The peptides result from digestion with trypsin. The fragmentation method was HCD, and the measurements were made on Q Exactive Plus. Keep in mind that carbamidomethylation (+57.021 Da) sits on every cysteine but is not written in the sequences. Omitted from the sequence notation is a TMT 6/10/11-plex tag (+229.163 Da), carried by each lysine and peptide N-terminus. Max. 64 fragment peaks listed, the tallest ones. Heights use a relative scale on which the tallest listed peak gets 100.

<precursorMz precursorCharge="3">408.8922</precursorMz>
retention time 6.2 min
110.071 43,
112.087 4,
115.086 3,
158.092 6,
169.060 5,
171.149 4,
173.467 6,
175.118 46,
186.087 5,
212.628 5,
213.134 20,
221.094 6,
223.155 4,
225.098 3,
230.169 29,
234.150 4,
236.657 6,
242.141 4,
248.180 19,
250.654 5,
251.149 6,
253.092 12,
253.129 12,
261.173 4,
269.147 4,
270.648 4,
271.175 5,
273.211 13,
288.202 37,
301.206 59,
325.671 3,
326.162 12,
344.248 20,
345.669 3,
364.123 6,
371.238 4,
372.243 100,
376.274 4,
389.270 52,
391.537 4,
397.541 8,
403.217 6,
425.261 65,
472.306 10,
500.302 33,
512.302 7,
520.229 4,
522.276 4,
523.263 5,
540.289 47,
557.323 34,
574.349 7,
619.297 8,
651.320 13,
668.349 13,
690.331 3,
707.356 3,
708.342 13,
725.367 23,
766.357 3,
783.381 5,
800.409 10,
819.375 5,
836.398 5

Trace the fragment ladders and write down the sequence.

The precursor ion at m/z 408.8922 carries charge 3+, so its neutral mass is 1223.655 Da.

y ladder, starting at 19.018 for water plus a proton, read from the C-terminus:
y1 175.118: +156.100 = R
y2 288.202: +113.084 = L/I
y3 425.261: +137.059 = H
y4 540.289: +115.028 = D
y5 668.349: +128.060 = Q
y6 725.367: +57.018 = G
Delta mass, final y ion to intact peptide (MH+): 499.30 = a gap consistent with N + R, after taking off the terminal +229.16

Reading the b ions from the N-terminus, with a proton (1.007) as the start:
b1 301.206: +300.199 = A with the terminal +229.16
b2 372.243: +71.037 = A
b3 500.302: +128.059 = Q
b4 557.323: +57.021 = G
b6 800.409: +243.086 = a gap consistent with D + Q, or E + N, or G + W
Delta (MH+ - H2O - last b): 406.24 = a gap, not read here

We match the spectrum to AAQGQDHLR, calculated mass 1223.657 Da. Telling L from I takes more than these masses.

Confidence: very strong, 99%
Fragment annotation:
175.12: y1+
288.20: y2+
425.26: y3+
213.13: y3++
540.29: y4+
270.65: y4++
668.35: y5+
725.37: y6+
301.21: b1+
372.24: b2+
500.30: b3+
557.32: b4+
800.41: b6+
158.09: y1-NH3+
271.18: y2-NH3+
522.28: y4-H2O+
523.26: y4-NH3+
651.32: y5-NH3+
325.67: y5-H2O++
326.16: y5-NH3++
707.36: y6-H2O+
708.34: y6-NH3+
836.40: y7-NH3+
783.38: b6-NH3+
273.21: a1+
344.25: a2+
472.31: a3+
403.22: parent-NH3+++
186.09: internal QG
223.16: internal HL-CO
225.10: internal DH-CO
251.15: internal HL
253.09: internal DH
110.07: H immonium
112.09: R-NH3 immonium
230.17: intact tag